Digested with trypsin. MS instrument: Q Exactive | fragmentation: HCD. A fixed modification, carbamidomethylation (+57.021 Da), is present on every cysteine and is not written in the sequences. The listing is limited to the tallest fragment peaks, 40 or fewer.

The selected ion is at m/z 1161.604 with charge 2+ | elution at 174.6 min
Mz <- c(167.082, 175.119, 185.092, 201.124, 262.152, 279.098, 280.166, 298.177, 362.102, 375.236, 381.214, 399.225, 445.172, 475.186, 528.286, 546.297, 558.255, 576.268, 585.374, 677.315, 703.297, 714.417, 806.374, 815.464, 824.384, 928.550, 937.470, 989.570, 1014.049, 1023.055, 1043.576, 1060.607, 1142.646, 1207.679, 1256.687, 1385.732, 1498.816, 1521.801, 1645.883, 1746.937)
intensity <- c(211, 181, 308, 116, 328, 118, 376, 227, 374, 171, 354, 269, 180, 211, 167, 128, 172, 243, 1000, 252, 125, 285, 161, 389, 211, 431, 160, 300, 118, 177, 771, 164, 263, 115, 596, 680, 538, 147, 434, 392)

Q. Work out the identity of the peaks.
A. 175.119 (y1 +R), 262.152 (y2 +S), 375.236 (y3 +I), 585.374 (y5 +PI), 714.417 (y6 +E), 815.464 (y7 +T), 928.550 (y8 +L), 1043.576 (y9 +D), 1142.646 (y10 +V), 1256.687 (y11 +N), 1385.732 (y12 +E), 1498.816 (y13 +L), 1645.883 (y14 +F), 1746.937 (y15 +T), 279.098 (b2 +YD), 576.268 (b5 +PSL), 677.315 (b6 +T), 824.384 (b7 +F), 937.470 (b8 +L), 1014.049 (y18-NH3^2), 445.172 (b4-H2O), 558.255 (b5-H2O), 806.374 (b7-H2O), 167.082 (internal PS-H2O), 185.092 (internal PS), 201.124 (internal SL), 280.166 (internal PSL-H2O), 298.177 (internal PSL), 399.225 (internal PSLT), 546.297 (internal PSLTF)

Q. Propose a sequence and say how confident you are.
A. YDPSLTFLENVDLTEPIISR, 90%

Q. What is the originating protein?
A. DNA replication licensing factor MCM2 (RCJMB04_4e20, Q5ZLZ1, Gallus gallus), residues 624 to 643.

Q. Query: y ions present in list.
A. y1, y2, y3, y5, y6, y7, y8, y9, y10, y11, y12, y13, y14 and y15.